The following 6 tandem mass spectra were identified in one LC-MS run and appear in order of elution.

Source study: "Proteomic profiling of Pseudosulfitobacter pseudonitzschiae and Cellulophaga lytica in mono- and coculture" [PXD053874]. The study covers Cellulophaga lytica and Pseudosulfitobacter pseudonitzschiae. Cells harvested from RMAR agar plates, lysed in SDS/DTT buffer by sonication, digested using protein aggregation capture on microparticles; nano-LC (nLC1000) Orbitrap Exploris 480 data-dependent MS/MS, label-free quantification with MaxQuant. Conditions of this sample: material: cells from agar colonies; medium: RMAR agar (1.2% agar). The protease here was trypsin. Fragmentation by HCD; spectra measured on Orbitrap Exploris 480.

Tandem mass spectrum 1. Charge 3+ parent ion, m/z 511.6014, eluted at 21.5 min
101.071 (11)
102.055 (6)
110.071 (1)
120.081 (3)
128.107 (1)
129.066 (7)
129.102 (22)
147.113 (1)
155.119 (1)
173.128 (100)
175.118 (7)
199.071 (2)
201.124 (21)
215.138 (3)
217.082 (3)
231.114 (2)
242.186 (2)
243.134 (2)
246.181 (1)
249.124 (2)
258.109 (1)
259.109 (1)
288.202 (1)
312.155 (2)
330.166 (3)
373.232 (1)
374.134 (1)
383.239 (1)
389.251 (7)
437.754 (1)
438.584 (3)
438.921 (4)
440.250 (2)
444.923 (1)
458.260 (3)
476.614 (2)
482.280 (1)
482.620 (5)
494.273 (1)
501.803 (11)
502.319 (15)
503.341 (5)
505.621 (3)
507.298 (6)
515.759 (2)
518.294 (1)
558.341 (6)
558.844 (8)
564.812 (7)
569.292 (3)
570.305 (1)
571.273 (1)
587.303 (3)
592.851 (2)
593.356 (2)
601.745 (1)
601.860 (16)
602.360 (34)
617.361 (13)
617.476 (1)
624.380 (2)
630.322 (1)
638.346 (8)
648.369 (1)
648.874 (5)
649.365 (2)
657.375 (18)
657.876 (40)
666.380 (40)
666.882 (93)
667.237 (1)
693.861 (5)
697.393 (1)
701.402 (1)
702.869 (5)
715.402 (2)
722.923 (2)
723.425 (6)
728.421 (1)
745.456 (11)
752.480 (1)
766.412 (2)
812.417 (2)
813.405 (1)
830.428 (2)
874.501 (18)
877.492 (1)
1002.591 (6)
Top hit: GAEFDGGFKIQHVK
Reliability: 90%
Explained peaks:
a2+ 101.071
imm E 102.055
imm H 110.071
imm F 120.081
b2+ 129.066
y1-H2O+ 129.102
y1+ 147.113
y2+ 246.181
b3+ 258.109
y3+ 383.239
y4-NH3+ 494.273
y9++ 507.298
y10++ 564.812
y5+ 624.380
y11++ 638.346
y12-H2O++ 693.861
y12++ 702.869
y6+ 752.480
Probably co-isolated: SLESLKEKDLTIR, charge 3, m/z 511.30; its peaks: y1+ 175.118, b2+ 201.124, y2+ 288.202, b3+ 330.166, y3+ 389.251, y5+ 617.361, y6+ 745.456, y7+ 874.501, y8+ 1002.591

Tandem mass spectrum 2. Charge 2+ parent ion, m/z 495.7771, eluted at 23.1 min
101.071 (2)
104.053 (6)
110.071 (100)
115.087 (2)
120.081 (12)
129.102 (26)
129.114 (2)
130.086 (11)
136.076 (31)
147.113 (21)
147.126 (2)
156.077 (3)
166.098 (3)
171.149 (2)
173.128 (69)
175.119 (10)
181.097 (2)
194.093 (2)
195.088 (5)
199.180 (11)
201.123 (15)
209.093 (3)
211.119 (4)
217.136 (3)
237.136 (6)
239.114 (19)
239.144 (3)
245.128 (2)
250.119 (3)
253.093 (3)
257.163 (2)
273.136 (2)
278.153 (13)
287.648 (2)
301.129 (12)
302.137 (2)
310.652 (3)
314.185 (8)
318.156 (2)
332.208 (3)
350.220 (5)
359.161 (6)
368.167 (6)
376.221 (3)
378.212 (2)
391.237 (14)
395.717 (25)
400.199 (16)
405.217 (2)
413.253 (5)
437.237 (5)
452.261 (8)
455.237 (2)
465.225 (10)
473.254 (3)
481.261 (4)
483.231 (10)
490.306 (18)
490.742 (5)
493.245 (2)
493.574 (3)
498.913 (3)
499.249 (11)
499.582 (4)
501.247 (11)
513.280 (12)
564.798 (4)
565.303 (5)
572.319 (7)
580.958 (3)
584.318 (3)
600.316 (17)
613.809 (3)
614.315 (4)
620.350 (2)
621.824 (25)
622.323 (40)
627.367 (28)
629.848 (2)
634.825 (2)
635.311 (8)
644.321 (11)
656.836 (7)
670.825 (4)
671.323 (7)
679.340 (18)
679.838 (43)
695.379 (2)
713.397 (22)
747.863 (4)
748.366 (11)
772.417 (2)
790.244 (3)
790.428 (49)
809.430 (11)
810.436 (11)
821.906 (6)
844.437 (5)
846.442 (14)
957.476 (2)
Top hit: SLYHVLMK
Reliability: 99%
Explained peaks:
imm M 104.053
imm H 110.071
y1-H2O+ 129.102
y1-NH3+ 130.086
imm Y 136.076
y1+ 147.113
a2+ 173.128
b2+ 201.123
internal HV 237.136
internal YH-CO 273.136
y2+ 278.153
internal YH 301.129
y5++ 314.185
internal HVL 350.220
y3+ 391.237
y6++ 395.717
internal YHV 400.199
y7++ 452.261
a4+ 473.254
internal HVLM 481.261
b4-H2O+ 483.231
y4+ 490.306
b4+ 501.247
internal LYHV 513.280
a5+ 572.319
b5+ 600.316
y5+ 627.367
b6+ 713.397
y6+ 790.428
b7+ 844.437

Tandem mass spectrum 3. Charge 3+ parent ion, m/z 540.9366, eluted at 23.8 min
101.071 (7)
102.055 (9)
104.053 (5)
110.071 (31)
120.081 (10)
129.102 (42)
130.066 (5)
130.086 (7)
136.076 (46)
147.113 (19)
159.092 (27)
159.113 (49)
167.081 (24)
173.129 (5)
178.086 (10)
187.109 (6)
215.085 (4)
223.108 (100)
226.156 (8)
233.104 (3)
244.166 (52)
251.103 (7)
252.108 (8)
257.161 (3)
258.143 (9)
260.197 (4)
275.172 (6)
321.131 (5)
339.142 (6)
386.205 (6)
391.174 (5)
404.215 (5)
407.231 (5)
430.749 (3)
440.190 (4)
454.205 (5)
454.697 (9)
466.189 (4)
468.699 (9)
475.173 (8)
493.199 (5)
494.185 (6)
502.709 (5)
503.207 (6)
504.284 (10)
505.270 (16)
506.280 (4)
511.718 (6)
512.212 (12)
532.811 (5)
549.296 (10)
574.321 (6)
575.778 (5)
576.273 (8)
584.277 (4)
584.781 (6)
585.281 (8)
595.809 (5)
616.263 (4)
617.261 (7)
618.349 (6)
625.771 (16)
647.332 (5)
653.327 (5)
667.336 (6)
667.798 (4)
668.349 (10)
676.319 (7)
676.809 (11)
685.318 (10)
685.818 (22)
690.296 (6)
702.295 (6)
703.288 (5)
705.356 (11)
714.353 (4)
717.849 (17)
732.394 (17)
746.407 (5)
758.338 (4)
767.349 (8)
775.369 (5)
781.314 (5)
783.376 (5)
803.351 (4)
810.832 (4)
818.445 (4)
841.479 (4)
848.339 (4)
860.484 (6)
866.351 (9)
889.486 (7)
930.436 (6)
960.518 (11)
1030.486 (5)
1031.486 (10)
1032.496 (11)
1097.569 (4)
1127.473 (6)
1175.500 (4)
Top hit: SVC[+71.0371]YHAAIMANEIK
Reliability: 90%
Explained peaks:
imm E 102.055
imm M 104.053
imm H 110.071
y1-H2O+ 129.102
y1-NH3+ 130.086
imm Y 136.076
y1+ 147.113
a2+ 159.113
b2+ 187.109
y2+ 260.197
internal C[+71.0371]YH 475.173
y10++ 549.296
y5+ 574.321
y6+ 705.356
y12++ 717.849
b7+ 803.351
y7+ 818.445
y8+ 889.486
y9+ 960.518
y10+ 1097.569
Probably co-isolated: QMGGHFGTHSLNEDGSWKNLTEQK, charge 5, m/z 541.06; its peaks: y2+ 275.172, y3+ 404.215, y5+ 618.349, y6+ 732.394, y7+ 860.484

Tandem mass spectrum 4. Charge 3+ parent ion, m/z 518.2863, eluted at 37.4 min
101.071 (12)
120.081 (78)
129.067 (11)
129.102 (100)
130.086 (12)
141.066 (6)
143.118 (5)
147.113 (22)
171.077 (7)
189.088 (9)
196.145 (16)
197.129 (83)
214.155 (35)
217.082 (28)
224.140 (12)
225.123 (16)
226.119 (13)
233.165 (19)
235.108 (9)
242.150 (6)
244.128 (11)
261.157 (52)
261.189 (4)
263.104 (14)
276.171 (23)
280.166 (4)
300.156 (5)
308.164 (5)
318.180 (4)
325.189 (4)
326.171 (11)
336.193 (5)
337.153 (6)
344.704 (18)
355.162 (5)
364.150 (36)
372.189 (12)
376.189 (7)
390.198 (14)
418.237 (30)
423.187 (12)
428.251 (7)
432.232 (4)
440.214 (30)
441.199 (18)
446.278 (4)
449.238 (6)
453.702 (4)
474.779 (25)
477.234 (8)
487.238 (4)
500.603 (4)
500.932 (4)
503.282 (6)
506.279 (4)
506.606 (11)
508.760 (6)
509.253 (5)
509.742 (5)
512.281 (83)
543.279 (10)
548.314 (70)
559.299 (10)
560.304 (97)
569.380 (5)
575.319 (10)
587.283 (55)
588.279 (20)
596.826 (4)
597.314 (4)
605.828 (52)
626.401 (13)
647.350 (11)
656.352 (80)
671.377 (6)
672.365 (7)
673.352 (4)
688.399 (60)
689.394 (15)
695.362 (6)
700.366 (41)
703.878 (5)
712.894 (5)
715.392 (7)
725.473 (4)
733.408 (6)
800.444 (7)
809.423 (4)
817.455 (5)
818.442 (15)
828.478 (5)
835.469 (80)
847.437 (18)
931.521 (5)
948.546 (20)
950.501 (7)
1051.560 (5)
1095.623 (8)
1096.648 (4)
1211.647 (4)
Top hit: QLTDFIFKGIENK
Reliability: 99%
Explained peaks:
a1+ 101.071
imm F 120.081
y1-H2O+ 129.102
y1-NH3+ 130.086
y1+ 147.113
internal TD-CO 189.088
a2+ 214.155
internal TD 217.082
b2-H2O+ 224.140
b2-NH3+ 225.123
internal DF-CO 235.108
b2+ 242.150
y2-NH3+ 244.128
y2+ 261.157
internal DF 263.104
internal FK 276.171
internal GIE 300.156
b3-H2O+ 325.189
b3-NH3+ 326.171
y6-NH3++ 336.193
y6++ 344.704
internal TDF 364.150
y3-H2O+ 372.189
internal DFI 376.189
y3+ 390.198
y7++ 418.237
internal KGIE 428.251
b4-H2O+ 440.214
b4-NH3+ 441.199
internal IFKG 446.278
y8++ 474.779
internal LTDF 477.234
y4+ 503.282
parent-H2O+++ 512.281
y5-NH3+ 543.279
y9++ 548.314
y5+ 560.304
b5-H2O+ 587.283
y10-H2O++ 596.826
y10-NH3++ 597.314
y10++ 605.828
y11-H2O++ 647.350
y11++ 656.352
y6-NH3+ 671.377
y6+ 688.399
b12-NH3++ 695.362
b6-H2O+ 700.366
y12++ 712.894
y7-H2O+ 817.455
y7-NH3+ 818.442
y7+ 835.469
b7-H2O+ 847.437
y8-NH3+ 931.521
y8+ 948.546
y9+ 1095.623

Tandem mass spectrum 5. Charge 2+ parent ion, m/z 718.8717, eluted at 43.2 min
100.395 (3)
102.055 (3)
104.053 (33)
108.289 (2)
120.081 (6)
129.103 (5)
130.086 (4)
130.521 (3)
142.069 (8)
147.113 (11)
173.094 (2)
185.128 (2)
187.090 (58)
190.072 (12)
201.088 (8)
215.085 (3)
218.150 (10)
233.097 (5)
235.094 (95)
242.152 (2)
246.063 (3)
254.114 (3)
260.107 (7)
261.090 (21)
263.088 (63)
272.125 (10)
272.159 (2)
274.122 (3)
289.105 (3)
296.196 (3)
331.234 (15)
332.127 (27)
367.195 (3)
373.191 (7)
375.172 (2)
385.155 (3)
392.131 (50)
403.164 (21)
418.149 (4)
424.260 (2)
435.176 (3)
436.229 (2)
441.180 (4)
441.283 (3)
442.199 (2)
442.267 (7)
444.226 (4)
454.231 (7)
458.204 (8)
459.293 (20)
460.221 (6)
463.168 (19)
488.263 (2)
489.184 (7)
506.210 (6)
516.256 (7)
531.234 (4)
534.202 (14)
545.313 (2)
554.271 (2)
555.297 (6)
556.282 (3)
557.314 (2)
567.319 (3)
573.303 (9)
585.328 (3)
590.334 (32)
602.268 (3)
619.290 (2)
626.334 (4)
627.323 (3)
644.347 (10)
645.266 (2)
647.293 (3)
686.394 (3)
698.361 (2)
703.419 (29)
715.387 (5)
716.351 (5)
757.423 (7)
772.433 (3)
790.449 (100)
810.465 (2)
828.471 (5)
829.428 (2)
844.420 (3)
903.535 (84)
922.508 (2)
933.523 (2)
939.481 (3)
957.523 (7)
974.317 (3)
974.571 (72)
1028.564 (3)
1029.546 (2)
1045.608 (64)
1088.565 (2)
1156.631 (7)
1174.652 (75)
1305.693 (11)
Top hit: MMEAALSLMQLAK
Reliability: 99%
Explained peaks:
imm E 102.055
imm M 104.053
y1-H2O+ 129.103
y1-NH3+ 130.086
y1+ 147.113
internal EA-CO 173.094
internal AL 185.128
internal EA 201.088
y2+ 218.150
internal ME-CO 233.097
a2+ 235.094
internal QL 242.152
internal EAA-H2O 254.114
internal MQ 260.107
internal ME 261.090
b2+ 263.088
internal EAA 272.125
internal ALS 272.159
y3+ 331.234
internal MEA 332.127
internal LMQ 373.191
b3+ 392.131
internal MEAA 403.164
a4+ 435.176
y4-H2O+ 441.283
y4-NH3+ 442.267
internal MQLA 444.226
y4+ 459.293
internal SLMQ 460.221
b4+ 463.168
a5+ 506.210
b5+ 534.202
y5-NH3+ 573.303
y5+ 590.334
a6+ 619.290
y12-H2O++ 644.347
b6+ 647.293
y6-NH3+ 686.394
y6+ 703.419
y7-H2O+ 772.433
y7+ 790.449
y8+ 903.535
y9+ 974.571
y10+ 1045.608
y11-H2O+ 1156.631
y11+ 1174.652
y12+ 1305.693

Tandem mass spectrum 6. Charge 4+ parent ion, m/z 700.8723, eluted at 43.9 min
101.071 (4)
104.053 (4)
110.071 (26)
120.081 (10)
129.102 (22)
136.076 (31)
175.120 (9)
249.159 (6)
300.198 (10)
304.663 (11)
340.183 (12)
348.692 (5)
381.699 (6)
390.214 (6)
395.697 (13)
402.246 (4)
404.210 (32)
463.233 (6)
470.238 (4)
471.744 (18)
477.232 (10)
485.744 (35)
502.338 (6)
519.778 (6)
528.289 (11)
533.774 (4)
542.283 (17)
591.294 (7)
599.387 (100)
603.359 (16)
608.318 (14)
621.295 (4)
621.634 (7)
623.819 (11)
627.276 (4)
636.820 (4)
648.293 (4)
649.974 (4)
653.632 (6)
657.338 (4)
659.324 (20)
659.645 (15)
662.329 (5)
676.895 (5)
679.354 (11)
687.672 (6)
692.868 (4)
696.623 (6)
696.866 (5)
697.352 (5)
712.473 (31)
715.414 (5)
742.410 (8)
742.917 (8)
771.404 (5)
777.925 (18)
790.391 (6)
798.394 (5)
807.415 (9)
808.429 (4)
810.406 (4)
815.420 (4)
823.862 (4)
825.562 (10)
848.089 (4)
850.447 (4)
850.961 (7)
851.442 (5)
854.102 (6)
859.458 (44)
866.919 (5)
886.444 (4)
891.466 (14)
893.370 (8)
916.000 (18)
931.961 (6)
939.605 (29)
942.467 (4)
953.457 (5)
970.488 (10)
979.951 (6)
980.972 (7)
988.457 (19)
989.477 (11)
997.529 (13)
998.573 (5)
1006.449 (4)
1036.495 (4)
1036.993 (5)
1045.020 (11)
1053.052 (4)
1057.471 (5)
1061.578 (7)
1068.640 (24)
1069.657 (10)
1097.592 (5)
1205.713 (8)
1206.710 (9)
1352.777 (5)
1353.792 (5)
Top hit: KLDNHAQYLYAMFHENILPTLLR
Reliability: 99%
Explained peaks:
imm Q 101.071
imm M 104.053
imm H 110.071
imm F 120.081
imm Y 136.076
y1+ 175.120
y5++ 300.198
b5++ 304.663
b6++ 340.183
b7-NH3++ 395.697
b7++ 404.210
b8-NH3++ 477.232
b8++ 485.744
y4+ 502.338
b9-NH3++ 533.774
b9++ 542.283
b5-NH3+ 591.294
y5+ 599.387
y10++ 603.359
b5+ 608.318
b15+++ 621.295
b15+++ M+1 621.634
b10++ 623.819
b11++ 659.324
b6-NH3+ 662.329
y11++ 676.895
b6+ 679.354
parent-NH3++++ 696.623
y6+ 712.473
y12++ 742.410
y12++ M+1 742.917
y13++ 777.925
b7-NH3+ 790.391
b13++ 798.394
b7+ 807.415
y20+++ 815.420
y7+ 825.562
y14-H2O++ 850.447
y14-NH3++ 850.961
y14++ 859.458
b14++ 866.919
y22+++ 891.466
y15++ 916.000
y8+ 939.605
b8-NH3+ 953.457
b8+ 970.488
b16-NH3++ 979.951
b16++ 988.457
y16++ 997.529
b17-NH3++ 1036.495
b17-NH3++ M+1 1036.993
b17++ 1045.020
y17-NH3++ 1053.052
y17++ 1061.578
y9+ 1068.640
y10+ 1205.713
y10+ M+1 1206.710
y11+ 1352.777
y11+ M+1 1353.792